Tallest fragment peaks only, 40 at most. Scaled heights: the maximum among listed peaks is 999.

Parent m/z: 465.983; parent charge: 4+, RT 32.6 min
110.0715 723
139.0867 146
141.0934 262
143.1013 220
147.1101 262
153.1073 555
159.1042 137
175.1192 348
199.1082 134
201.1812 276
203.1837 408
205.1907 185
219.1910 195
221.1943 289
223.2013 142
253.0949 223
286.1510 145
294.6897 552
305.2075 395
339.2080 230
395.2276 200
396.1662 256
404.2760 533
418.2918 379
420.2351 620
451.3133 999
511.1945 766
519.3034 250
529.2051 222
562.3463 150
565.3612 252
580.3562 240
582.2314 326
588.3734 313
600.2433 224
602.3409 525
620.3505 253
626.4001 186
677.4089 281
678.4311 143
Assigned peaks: immonium H at 110.0715 | y2++ at 294.6897 | b3-H2O at 396.1662 | y1 at 451.3133 | b4-H2O at 511.1945 | b4 at 529.2051 | b5-H2O at 582.2314 | y2 at 588.3734 | b5 at 600.2433
Putative IDs: {"EFHDAIEC(+57.02)TGIHK(+304.21)": "more likely than not, 70%", "other": "less likely, 30%"}
Measured neutral mass: 1859.903 Da

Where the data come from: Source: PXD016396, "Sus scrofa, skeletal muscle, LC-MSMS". Origin (species): Sus scrofa domesticus. Experimental condition: run type: fraction series; strain: Duroc x Landrace x Large White crossbred; material: longissimus dorsi skeletal muscle; multiplexed diets: control (1.31% lysine), lysine deficiency (0.83% lysine), lysine rescue, pooled reference; fraction: 8. Cleaved with trypsin. The instrument was Orbitrap Fusion, and the fragmentation method was HCD.